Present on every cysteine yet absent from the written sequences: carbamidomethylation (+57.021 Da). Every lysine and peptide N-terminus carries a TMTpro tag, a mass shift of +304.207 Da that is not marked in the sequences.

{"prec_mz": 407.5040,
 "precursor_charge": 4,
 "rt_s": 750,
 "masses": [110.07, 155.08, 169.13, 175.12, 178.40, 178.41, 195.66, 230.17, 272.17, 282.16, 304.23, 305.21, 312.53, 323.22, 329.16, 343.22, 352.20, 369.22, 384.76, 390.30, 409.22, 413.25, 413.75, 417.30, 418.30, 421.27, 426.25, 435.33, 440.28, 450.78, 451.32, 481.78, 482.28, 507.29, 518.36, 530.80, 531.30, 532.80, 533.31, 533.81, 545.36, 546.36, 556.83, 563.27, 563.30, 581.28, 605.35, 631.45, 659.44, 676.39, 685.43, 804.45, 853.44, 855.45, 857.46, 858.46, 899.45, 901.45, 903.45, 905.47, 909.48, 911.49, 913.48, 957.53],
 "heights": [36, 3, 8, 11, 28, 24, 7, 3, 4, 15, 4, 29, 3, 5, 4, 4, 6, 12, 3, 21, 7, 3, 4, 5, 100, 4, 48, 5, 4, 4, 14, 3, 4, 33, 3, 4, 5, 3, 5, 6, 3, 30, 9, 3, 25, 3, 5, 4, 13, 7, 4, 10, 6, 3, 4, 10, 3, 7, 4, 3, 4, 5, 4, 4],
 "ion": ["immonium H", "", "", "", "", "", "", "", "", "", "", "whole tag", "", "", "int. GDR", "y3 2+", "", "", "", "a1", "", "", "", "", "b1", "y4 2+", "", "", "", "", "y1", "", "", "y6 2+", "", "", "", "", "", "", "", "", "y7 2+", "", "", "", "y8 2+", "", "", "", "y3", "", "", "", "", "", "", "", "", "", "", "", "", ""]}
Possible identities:
1) LPVGDRPHK, 99%
Modified residues: only the fixed ones
Molecular formula: C61[13C]14H125N17[15N]4O18
Species: Homo sapiens
Neutral mass: 1625.987 Da

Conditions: Species of origin: Homo sapiens. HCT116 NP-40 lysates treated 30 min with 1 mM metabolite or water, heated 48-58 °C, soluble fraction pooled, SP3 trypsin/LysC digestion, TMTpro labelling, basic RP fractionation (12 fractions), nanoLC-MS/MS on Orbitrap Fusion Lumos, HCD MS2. Sample conditions: strain: HCT116; material: cell lysate; extract: soluble fraction after 48-58 °C heat gradient; multiplexed treatments: water control, O-acetyl-ADP-ribose, ADP-ribose, nicotinamide, NAD, AMP (1 mM each). Cleaved with trypsin. The mass spectrometer used was Orbitrap Fusion Lumos, with HCD as the fragmentation method.